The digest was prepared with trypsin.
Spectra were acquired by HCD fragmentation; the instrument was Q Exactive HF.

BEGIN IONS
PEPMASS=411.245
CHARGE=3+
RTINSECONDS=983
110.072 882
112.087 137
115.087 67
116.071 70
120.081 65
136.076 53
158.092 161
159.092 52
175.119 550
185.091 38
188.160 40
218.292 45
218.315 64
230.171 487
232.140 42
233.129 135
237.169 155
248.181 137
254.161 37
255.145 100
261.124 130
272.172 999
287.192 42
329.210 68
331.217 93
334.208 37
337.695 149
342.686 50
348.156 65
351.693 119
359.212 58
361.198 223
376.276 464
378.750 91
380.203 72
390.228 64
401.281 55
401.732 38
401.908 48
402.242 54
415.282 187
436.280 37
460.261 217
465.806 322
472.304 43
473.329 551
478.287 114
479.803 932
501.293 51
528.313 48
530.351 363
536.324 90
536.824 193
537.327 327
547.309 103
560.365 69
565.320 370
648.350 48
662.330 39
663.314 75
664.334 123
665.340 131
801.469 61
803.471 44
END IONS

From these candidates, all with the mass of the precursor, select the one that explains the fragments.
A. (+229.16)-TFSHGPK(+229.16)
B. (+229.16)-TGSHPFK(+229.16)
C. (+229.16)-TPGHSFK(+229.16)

Best fit: A
Ion types: b and y; matched: 10 for A, 2 for B and 2 for C.

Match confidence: near certain
Annotated peaks: 376.276 is y1, 473.329 is y2, 237.169 is y2^2+, 530.351 is y3, 334.208 is y4^2+, 331.217 is b1, 478.287 is b2, 565.320 is b3, 351.693 is b4^2+, 380.203 is b5^2+, 547.309 is b3-H2O, 342.686 is b4-H2O^2+, 537.327 is a3, 110.072 is H immonium, 120.081 is F immonium, 230.171 is whole tag